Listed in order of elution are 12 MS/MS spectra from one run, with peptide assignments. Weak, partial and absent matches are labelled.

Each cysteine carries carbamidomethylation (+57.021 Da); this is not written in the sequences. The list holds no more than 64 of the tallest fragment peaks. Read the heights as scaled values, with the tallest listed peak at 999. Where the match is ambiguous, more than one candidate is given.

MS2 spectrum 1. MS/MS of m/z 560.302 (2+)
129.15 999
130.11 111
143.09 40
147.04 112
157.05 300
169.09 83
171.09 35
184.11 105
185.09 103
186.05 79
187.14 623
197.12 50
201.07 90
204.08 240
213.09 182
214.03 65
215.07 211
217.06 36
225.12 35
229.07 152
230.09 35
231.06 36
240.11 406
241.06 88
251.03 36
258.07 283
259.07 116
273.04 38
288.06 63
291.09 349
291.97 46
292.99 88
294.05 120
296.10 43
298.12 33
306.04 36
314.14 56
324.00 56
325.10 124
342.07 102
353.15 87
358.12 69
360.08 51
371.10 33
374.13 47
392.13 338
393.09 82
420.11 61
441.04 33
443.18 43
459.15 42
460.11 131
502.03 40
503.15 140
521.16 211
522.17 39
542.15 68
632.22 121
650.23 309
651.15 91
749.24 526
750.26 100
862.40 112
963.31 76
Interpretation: unassigned
Observed mass: 1118.589 Da

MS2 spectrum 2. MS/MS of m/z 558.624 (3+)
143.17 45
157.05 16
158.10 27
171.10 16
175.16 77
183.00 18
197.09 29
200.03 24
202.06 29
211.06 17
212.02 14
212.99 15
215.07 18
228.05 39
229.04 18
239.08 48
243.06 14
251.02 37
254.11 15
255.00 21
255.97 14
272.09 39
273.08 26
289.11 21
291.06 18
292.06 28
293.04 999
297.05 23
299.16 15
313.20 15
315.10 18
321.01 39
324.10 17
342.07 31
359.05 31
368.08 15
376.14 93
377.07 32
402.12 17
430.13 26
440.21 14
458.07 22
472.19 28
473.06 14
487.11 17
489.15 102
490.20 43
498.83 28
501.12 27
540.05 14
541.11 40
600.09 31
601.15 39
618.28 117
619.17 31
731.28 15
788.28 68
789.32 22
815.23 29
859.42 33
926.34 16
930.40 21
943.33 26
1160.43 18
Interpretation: INSAKDDAAGLQ[+0.9840]ISNR
ID confidence: likely
Next best: INSAKDDAAGLQISN[+0.9840]R [long shot]
Observed mass: 1672.850 Da
Peak assignments (first sequence): y1 at 175.16, a2 at 200.03, b2 at 228.05, y2-NH3 at 272.09, y2 at 289.11, b3-H2O at 297.05, y3 at 376.14, y3 isotope at 377.07, y4 at 489.15, y4 isotope at 490.20, y5 at 618.28, y5 isotope at 619.17, y7 at 788.28, y7 isotope at 789.32, b8 at 815.23, y8 at 859.42, y9 at 930.40, b10 at 943.33

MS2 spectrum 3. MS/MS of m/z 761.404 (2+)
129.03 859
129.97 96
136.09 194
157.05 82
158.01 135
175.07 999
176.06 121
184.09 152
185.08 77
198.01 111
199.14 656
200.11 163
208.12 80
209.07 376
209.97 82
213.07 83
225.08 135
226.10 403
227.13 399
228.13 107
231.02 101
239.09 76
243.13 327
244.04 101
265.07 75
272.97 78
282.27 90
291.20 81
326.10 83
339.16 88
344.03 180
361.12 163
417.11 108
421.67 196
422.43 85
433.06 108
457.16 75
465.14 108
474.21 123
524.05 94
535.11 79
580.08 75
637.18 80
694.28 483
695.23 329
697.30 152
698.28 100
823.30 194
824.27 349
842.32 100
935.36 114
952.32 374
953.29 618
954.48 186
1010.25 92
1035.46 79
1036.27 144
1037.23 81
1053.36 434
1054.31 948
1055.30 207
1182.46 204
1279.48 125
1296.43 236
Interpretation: LLNKTEQ[+0.9840]GYIADR
ID confidence: near certain
Next best: none
Formula: C66H108N18O23; Observed mass: 1520.793 Da
Peak assignments: Y immonium at 136.09, y1-H2O at 157.05, y1-NH3 at 158.01, y1 at 175.07, a2 at 199.14, b2-H2O at 209.07, y2-NH3 at 272.97, y3-NH3 at 344.03, y3 at 361.12, y4-NH3 at 457.16, y4 at 474.21, y5 at 637.18, y6 at 694.28, y7 at 823.30, y8-NH3 at 935.36, y8 at 952.32, y9-H2O at 1035.46, y9 at 1053.36

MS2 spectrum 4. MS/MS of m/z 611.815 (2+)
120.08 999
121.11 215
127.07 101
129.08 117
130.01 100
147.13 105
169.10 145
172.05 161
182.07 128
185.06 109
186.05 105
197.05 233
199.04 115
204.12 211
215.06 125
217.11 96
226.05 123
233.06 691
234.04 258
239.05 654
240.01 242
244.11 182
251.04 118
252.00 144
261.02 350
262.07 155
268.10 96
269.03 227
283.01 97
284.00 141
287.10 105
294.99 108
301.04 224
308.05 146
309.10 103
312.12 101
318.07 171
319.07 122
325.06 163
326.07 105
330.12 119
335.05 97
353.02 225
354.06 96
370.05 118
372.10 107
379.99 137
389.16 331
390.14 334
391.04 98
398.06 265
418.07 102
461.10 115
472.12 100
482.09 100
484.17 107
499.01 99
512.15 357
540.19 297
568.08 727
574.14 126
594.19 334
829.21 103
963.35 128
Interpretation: FLMQEAIAN[+0.9840]GK
ID confidence: likely
Next best: FLMQ[+0.9840]EAIANGK [long shot]
Observed mass: 1221.615 Da
Peak assignments (first sequence): y1-H2O at 129.08, y1 at 147.13, y2 at 204.12, a2 at 233.06, b2 at 261.02, y3-H2O at 301.04, y4-H2O at 372.10, y4 at 390.14, y4 isotope at 391.04, y6 at 574.14

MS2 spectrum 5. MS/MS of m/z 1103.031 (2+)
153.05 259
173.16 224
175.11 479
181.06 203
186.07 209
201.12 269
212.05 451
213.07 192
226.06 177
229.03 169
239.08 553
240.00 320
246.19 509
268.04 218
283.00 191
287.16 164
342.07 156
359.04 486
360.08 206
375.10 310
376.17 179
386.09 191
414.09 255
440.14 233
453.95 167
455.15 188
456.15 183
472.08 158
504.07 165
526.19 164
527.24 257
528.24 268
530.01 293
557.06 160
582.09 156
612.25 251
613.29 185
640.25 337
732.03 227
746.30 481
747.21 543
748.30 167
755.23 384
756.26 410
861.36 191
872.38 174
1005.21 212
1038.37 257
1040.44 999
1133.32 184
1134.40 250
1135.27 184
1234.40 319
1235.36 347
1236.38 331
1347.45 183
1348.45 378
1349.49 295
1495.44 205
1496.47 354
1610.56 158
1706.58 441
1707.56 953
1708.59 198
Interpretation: VTGQNPNFLTEE[+14.0157]DIEEEAR
ID confidence: toss-up
Next best: VTGQNPNFLTE[+14.0157]EDIEEEAR [toss-up]
Observed mass: 2204.047 Da
Peak assignments (first sequence): a2 at 173.16, y1 at 175.11, b2 at 201.12, y2-NH3 at 229.03, y2 at 246.19, y3 at 375.10, b4 at 386.09, a5 at 472.08, y4 at 504.07, y6 at 746.30, y7 at 861.36, y9 at 1133.32, y10 at 1234.40, y11 at 1347.45

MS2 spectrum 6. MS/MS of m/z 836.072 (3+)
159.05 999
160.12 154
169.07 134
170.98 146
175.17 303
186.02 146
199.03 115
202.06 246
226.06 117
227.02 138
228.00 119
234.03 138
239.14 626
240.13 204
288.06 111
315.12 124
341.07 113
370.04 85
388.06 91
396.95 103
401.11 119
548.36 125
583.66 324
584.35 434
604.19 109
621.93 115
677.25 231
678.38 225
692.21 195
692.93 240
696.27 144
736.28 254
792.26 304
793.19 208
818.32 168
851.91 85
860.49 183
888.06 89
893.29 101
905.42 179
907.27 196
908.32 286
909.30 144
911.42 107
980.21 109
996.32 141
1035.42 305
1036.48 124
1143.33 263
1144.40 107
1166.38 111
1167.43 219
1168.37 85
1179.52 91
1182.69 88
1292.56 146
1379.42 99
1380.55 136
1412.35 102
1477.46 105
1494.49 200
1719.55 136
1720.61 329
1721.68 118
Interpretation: ANWSNITPENSNE[+14.0157]KDDEFIIR
ID confidence: likely
Next best: ANWSNITPE[+14.0157]NSNEKDDEFIIR [long shot]
Observed mass: 2505.194 Da
Peak assignments (first sequence): W immonium at 159.05, y1 at 175.17, b2 at 186.02, y2 at 288.06, y3 at 401.11, y4 at 548.36, y5 at 677.25, b13++ at 736.28, y6 at 792.26, y14++ at 860.49, y7 at 907.27, y15++ at 911.42, b17++ at 980.21, b9-NH3 at 996.32, y8 at 1035.42, y8 isotope at 1036.48, b20++ at 1166.38, y10 at 1292.56, y11 at 1379.42, y14 at 1719.55

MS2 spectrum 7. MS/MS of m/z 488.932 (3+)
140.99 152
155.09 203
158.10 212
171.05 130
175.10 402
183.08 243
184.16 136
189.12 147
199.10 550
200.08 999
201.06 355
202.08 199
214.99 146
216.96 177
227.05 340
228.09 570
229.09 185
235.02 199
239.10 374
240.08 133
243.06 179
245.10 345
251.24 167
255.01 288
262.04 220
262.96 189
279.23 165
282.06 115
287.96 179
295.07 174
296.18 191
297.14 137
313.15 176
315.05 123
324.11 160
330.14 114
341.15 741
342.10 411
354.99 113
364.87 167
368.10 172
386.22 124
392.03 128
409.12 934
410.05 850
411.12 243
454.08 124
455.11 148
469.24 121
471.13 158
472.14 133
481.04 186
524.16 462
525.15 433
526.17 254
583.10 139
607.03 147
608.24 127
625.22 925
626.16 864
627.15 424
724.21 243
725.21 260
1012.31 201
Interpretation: NLLIQ[+0.9840]SAVTDFSR
ID confidence: likely
Next best: N[+0.9840]LLIQSAVTDFSR [long shot]
Observed mass: 1463.774 Da
Peak assignments (first sequence): y1 at 175.10, a2 at 200.08, b2 at 228.09, y2-NH3 at 245.10, y2 at 262.04, a3 or y5++ at 313.15, b3-NH3 at 324.11, b3 at 341.15, y3 at 409.12, b9++ at 471.13, y4 at 524.16, y5 at 625.22, y6 at 724.21

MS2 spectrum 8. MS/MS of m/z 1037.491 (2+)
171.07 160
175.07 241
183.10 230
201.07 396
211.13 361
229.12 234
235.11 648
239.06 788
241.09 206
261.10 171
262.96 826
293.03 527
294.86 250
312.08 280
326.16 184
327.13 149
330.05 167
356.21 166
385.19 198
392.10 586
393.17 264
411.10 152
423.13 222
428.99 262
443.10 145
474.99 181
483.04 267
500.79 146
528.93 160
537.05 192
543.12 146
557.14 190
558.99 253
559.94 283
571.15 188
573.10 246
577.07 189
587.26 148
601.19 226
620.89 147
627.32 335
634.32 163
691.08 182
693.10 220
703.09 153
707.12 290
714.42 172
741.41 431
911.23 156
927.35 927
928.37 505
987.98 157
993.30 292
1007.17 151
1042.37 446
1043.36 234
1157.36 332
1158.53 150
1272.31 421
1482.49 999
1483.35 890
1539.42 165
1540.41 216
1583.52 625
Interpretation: VYEVTPLN[+0.9840]DDWNGFFTR
ID confidence: toss-up
Next best: VYEVTPLNDDWN[+0.9840]GFFTR [long shot]
Observed mass: 2072.967 Da
Peak assignments (first sequence): y1 at 175.07, a2 at 235.11, b2 at 262.96, b3 at 392.10, y3 at 423.13, y5 at 627.32, y6 at 741.41, y7 at 927.35, y7 isotope at 928.37, y16++ at 987.98, y8 at 1042.37, y8 isotope at 1043.36, y9 at 1157.36, y9 isotope at 1158.53, y10 at 1272.31, y12 at 1482.49, y12 isotope at 1483.35, y13 at 1583.52

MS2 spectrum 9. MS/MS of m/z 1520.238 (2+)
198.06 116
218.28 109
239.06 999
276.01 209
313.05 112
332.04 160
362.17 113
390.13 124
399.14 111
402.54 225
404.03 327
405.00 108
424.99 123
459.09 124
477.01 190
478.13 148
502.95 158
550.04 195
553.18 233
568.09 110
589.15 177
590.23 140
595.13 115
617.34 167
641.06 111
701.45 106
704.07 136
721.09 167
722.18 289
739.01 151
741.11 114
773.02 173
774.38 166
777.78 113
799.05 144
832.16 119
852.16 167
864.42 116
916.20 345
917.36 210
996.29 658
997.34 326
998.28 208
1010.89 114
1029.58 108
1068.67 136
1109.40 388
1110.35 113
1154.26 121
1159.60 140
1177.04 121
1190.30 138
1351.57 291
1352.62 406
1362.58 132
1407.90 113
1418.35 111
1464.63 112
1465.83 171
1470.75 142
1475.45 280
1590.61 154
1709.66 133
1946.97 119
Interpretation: unidentified
Observed mass: 3038.461 Da

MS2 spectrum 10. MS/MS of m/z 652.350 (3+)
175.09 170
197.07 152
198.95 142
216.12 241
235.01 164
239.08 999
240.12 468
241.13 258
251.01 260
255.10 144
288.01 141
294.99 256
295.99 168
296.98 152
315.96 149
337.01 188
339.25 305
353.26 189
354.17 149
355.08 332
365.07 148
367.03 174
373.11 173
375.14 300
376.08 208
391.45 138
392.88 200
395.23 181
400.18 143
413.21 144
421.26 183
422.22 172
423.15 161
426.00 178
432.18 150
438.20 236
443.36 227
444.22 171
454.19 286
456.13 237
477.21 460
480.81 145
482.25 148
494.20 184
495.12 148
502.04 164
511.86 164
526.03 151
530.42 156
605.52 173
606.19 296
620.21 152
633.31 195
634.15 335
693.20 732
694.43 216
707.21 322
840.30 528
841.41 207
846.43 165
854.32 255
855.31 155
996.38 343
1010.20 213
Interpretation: SKNFLE[+14.0157]LLGVFSESNTR
ID confidence: very likely
Next best: none
Formula: C87H139N23O28; Observed mass: 1954.028 Da
Peak assignments: y1 at 175.09, b2 at 216.12, b4++ or y4++ at 239.08, y3-NH3 at 373.11, y4 or b4 at 477.21, y5 at 606.19, y6 at 693.20, y7 at 840.30, y7 isotope at 841.41, b7 at 846.43, y9 at 996.38

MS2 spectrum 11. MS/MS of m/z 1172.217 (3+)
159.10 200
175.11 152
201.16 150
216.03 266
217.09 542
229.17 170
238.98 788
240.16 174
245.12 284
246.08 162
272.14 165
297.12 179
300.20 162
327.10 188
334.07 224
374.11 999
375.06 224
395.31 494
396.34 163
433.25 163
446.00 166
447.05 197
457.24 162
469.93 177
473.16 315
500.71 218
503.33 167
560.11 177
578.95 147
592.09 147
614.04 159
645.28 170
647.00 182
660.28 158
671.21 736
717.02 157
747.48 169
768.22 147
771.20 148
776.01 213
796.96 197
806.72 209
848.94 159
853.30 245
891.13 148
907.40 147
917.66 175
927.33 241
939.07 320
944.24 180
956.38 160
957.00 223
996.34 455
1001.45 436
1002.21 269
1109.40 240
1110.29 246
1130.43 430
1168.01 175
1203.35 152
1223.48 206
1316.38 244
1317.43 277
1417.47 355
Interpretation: no confident match
Observed mass: 3513.629 Da

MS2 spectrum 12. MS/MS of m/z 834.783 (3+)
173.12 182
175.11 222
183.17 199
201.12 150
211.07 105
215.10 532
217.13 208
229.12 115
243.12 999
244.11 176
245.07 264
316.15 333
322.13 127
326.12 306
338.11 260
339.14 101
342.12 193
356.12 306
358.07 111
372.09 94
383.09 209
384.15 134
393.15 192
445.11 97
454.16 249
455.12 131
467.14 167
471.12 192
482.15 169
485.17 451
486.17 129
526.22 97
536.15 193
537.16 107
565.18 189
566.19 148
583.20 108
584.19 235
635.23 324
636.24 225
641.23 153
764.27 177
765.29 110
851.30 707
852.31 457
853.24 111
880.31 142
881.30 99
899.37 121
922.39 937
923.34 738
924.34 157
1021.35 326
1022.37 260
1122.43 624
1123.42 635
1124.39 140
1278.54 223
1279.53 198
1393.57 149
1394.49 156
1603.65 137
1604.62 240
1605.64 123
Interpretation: EIIEVPFAPLDGVTVASEVE[+14.0157]AFR
ID confidence: very likely
Next best: none
Formula: C115H180N26O36; Observed mass: 2501.327 Da
Peak assignments: y1 at 175.11, a2 at 215.10, b2 at 243.12, y2 at 322.13, b3-H2O at 338.11, b3 at 356.12, y3 at 393.15, b4-H2O at 467.14, b4 at 485.17, b4 isotope at 486.17, y4 at 536.15, b5 at 584.19, y5 at 635.23, b12++ at 641.23, y6 at 764.27, y6 isotope at 765.29, y7 at 851.30, y7 isotope at 852.31, b8 at 899.37, y8 at 922.39, y9 at 1021.35, y9 isotope at 1022.37, y10 at 1122.43, y12 at 1278.54, y12 isotope at 1279.53, y13 at 1393.57, y13 isotope at 1394.49, y15 at 1603.65

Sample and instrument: The study's record names Vibrio cholerae O1 biovar El Tor str. N16961 and Vibrio phage ICP1_2006_E. Enzymatic digestion was performed using trypsin. Recorded with HCD fragmentation (instrument: Orbitrap Fusion Lumos). The fragment scans are low resolution (about ±0.5 m/z).